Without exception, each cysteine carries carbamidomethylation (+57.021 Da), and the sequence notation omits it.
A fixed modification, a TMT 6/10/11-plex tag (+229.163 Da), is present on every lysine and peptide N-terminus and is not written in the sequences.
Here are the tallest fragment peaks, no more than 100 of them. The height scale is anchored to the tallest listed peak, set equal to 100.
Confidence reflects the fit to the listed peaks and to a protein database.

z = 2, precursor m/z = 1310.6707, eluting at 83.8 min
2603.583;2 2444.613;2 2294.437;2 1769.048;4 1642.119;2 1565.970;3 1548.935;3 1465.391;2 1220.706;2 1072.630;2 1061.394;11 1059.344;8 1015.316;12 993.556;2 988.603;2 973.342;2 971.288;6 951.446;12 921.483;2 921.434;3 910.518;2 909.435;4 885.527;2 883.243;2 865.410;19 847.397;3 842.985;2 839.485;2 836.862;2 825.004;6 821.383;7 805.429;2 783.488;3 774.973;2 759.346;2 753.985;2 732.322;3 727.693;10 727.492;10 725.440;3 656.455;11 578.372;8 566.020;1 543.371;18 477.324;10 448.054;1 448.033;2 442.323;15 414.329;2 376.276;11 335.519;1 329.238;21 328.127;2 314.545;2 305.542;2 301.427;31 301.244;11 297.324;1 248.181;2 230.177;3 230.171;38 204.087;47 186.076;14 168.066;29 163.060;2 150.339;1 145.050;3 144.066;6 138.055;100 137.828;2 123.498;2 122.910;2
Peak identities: 138.055 (ox HexNAc fragment), 144.066 (ox HexNAc fragment), 168.066 (ox HexNAc-2H2O), 186.076 (ox HexNAc-H2O), 204.087 (ox HexNAc), 230.171 (intact tag), 301.244 (a1), 329.238 (b1), 376.276 (y1), 414.329 (a2), 442.323 (b2), 477.324 (y2), 543.371 (b3), 578.372 (y3), 656.455 (b4), 725.440 (y4), 727.492 (b5), 783.488 (Y0++), 839.485 (y5), 910.518 (y6), 988.603 (b7), 1072.630 (b8-NH3), 1220.706 (y9-NH3), 1565.970 (Y0), 1769.048 (Y1)
Candidates:
1) VLTLAN(HexNAc2Hex4)FTTK - very likely
Modified residues: an N-glycan of composition HexNAc2Hex4 on N6 | Chemical formula: C107[13C]8H192N16[15N]2O49 | Theoretical neutral mass: 2619.3295 Da | Protein match: Thy-1 membrane glycoprotein (Thy1, P01831) | Residues: 89-98 | Neutral mass: 2619.327 Da

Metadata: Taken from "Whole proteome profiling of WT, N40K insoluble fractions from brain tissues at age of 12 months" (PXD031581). Origin (species): Mus musculus. The sample: run type: fraction series; material: hippocampus; time: 12 months of age; extract: RIPA-insoluble fraction (8 M urea, 2% SDS); tmt mix: wild type and N40K transgenic; fraction: 35. The digestion used trypsin. MS2 spectra: HCD, acquired on Q Exactive HF.